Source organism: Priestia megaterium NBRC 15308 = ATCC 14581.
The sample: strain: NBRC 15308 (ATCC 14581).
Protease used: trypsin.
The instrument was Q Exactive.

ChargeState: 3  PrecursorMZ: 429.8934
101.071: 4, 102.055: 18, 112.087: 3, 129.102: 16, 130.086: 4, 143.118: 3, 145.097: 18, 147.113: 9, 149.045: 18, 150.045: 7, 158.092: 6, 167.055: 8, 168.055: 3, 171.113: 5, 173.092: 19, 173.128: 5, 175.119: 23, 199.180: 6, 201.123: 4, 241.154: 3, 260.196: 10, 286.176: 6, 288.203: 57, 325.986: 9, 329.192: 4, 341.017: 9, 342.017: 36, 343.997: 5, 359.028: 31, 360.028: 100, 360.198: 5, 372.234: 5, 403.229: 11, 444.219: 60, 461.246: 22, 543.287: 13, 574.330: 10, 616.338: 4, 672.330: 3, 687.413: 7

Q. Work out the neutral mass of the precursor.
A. 1286.658 Da, where the mass equals 3 times (m/z − 1.00728).

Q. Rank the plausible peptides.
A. RTADVENVDIR
Match confidence: very strong, 99%

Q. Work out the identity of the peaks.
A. 175.119 is y1 | 288.203 is y2 | 403.229 is y3 | 616.338 is y5 | 329.192 is b3 | 444.219 is b4 | 543.287 is b5 | 672.330 is b6 | 158.092 is y1-NH3 | 102.055 is immonium E | 112.087 is immonium R-NH3